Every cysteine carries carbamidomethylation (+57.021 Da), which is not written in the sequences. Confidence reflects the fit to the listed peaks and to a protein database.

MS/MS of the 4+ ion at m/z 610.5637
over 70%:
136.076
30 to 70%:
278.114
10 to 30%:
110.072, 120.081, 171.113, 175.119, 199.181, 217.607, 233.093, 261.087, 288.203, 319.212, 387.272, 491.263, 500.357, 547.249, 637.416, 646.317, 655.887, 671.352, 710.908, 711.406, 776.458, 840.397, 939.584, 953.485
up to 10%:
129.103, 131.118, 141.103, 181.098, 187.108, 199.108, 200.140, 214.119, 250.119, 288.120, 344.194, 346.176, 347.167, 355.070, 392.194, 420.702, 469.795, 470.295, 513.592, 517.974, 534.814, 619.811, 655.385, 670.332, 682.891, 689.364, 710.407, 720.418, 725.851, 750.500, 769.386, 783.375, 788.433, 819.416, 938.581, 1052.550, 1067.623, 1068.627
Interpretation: K(gg)TFPTVNPTTGEVIGHVAEGDR (near certain)
Chemical formula: C105H167N31O36 | Calculated monoisotopic mass: 2438.2190 Da | Error: +2.7 ppm | Intensity explained: 30% | Backbone bonds with an ion: 15 of 21 | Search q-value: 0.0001 | From protein: Aldehyde dehydrogenase X, mitochondrial (ALDH1B1, P30837) | Residues: 52-73 | Taxon: Homo sapiens | Observed mass: 2438.226 Da | Order not fixed by the main ion series: K1-T2, P4-T5, P8-T9, G11-E12, A18-E19, G20-D21
Marked peaks: {"immonium H": 110.072, "immonium F": 120.081, "y1": 175.119, "internal-TGE": 288.120, "b2": 344.194, "internal-TFP": 346.176, "y3": 347.167, "y7++": 392.194, "y8++": 420.702, "b3": 491.263, "y5": 547.249, "y12++": 619.811, "y6": 646.317, "y13++": 670.332, "b5-H2O": 671.352, "b5": 689.364, "y15++": 769.386, "y7": 783.375, "b6": 788.433, "y8": 840.397, "y9": 953.485, "y10": 1052.550}

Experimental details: organism=Homo sapiens. Sample conditions: strain: U2OS; material: cells; treatment: MG132 (proteasome inhibitor); dose: 10 µM; time: 4 h; medium: DMEM with 10% fetal bovine serum; extract: diGly (K-ε-GG) antibody enrichment; fraction: pool P2. Proteolysis: trypsin. The measurements used Q Exactive as the mass spectrometer and HCD for fragmentation.